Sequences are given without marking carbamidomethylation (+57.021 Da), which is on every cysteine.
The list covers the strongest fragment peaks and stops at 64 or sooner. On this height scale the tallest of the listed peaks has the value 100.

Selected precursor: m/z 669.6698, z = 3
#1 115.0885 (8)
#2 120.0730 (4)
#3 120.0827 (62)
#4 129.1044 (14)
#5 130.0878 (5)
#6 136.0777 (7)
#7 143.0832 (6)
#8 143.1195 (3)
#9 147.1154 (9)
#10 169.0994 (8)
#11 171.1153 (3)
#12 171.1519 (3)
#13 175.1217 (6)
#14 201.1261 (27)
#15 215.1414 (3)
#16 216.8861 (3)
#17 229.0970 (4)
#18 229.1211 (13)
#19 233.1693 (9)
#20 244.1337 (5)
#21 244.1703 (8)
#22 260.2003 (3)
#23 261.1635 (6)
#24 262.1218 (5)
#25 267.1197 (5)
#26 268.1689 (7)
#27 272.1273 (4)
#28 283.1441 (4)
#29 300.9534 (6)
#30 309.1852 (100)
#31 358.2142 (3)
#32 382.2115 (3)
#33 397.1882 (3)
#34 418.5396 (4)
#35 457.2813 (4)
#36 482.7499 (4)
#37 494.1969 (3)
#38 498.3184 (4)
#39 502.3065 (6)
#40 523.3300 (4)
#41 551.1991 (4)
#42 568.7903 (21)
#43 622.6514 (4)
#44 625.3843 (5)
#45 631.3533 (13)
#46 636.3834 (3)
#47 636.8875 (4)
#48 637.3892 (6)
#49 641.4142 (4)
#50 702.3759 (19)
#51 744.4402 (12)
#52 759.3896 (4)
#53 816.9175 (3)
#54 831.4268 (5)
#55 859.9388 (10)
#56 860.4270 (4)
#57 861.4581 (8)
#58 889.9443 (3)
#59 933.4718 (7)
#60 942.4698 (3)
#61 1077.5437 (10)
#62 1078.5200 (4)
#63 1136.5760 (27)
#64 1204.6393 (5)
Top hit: DLFNNPAVPYEKDEVTR (85%)
Mods: none
Formula: C89H135N23O30
Monoisotopic mass: 2005.9745 Da
Intensity explained: 37%
Cleavages seen: 5 of 16
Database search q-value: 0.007
Measured neutral mass: 2005.988 Da
Residues whose order the peaks leave open: D1-L2, F3-N4, P6-V8, P9-T16
Matched peaks:
120.0827  imm. F
136.0777  imm. Y
175.1217  y1+
201.1261  a2+
229.1211  b2+
244.1337  y4-NH3++
268.1689  PAV internal
283.1441  NPA internal
358.2142  y3-NH3+
382.2115  NPAV internal
397.1882  NNPA internal
568.7903  y9++
702.3759  y12++
759.3896  y13++
889.9443  y15++
1136.5760  y9+

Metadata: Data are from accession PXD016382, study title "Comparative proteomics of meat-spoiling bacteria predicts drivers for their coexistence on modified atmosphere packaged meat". The sample: material: bacterial cells; medium: meat simulation medium; time: exponential growth phase. Cleavage enzyme: trypsin. Which instrument and fragmentation? Q Exactive HF-X and HCD.